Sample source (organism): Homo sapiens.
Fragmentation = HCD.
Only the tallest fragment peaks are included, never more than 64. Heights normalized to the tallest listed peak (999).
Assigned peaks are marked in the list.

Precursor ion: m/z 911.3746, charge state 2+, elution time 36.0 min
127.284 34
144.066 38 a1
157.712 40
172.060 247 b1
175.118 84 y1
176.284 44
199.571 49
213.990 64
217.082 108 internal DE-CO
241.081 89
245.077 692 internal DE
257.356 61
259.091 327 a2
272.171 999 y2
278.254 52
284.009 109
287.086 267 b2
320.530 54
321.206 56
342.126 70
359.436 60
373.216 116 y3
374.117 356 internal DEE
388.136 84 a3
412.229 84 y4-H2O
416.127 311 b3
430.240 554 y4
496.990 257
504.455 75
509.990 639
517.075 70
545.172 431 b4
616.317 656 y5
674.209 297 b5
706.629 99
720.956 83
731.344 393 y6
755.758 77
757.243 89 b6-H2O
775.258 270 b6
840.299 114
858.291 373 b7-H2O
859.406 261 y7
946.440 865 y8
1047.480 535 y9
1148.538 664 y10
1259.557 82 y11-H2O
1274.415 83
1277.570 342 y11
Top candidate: (+42.01)-EDEEETTSQDWGTPR, firm
PTMs: acetylation on the N-terminus; Matched intensity: 81%; Source protein: Reticulon-2 (RTN2, O75298); Organism: Homo sapiens; Order not fixed by the main ion series: none